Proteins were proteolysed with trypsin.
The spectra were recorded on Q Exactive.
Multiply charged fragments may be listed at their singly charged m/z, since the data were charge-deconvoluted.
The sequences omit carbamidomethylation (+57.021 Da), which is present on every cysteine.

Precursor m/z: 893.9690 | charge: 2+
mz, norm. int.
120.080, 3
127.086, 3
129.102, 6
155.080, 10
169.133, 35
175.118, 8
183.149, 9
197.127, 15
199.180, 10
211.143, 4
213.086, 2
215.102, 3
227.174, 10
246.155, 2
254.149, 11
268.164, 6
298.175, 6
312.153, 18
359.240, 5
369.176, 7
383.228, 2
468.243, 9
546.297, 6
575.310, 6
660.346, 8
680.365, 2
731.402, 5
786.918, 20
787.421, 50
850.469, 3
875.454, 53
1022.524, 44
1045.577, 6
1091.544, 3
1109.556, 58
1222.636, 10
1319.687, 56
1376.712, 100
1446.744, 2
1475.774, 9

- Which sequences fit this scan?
  VDPVGPLSFSGGVSELAR
How sure: 0.99
Close rivals: none

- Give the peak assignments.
  120.08  imm F
127.09  GP-CO internal
155.08  GP internal
169.13  PV-CO internal
175.12  y1
183.15  PL-CO internal
197.13  PV internal
211.14  PL internal
213.09  DP internal
215.10  b2
246.16  y2
254.15  PVG internal
268.16  GPL internal
298.18  PLS internal
312.15  b3
359.24  y3
369.18  DPVG internal
468.24  b5
575.31  y5
660.35  y13²⁺
731.40  y7
786.92  y16²⁺
875.45  y9
1022.52  y10
1091.54  y11-H2O
1109.56  y11
1222.64  y12
1319.69  y13
1376.71  y14
1475.77  y15

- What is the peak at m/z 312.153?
  m/z 312.153 represents b3, namely the first 3 residues (VDP), charge 1+.

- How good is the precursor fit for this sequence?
  Using the theoretical m/z of 893.9703, one obtains an error of -1.5 ppm.